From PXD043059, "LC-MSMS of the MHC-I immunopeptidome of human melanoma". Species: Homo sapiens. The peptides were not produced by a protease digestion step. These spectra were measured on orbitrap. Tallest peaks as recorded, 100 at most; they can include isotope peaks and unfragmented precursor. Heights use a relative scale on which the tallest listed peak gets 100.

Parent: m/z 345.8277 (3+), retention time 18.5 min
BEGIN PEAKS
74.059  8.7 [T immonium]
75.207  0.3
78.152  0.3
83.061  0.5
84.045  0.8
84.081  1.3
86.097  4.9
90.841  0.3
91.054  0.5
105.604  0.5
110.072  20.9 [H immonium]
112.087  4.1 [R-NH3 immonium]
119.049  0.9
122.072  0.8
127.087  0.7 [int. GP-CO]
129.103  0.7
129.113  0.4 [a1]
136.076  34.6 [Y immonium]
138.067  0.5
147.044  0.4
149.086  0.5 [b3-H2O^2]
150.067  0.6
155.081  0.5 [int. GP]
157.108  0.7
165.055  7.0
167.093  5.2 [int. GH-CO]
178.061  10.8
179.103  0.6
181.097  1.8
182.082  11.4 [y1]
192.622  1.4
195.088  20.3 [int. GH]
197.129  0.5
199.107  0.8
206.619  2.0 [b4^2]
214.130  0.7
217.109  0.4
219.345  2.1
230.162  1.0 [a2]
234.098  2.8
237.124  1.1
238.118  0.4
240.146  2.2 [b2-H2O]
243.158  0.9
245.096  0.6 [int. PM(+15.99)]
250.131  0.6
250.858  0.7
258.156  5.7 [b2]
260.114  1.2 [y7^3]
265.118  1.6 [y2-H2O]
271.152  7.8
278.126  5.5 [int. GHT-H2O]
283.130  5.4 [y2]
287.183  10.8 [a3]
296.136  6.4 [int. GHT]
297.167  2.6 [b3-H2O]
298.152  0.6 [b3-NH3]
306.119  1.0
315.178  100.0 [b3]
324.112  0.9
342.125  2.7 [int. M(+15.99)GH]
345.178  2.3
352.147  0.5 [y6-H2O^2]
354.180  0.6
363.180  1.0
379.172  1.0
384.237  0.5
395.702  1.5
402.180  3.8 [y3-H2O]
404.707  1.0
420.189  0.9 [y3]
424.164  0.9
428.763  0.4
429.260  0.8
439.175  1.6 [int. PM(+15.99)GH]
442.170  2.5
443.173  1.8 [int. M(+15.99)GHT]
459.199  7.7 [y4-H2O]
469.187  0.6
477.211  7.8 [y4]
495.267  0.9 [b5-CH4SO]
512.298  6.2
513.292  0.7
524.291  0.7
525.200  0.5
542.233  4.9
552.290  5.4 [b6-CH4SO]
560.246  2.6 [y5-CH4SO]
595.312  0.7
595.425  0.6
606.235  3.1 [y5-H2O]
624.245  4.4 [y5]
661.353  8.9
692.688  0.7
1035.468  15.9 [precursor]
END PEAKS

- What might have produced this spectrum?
  RTGPM(+15.99)GHTY
Probability: 99%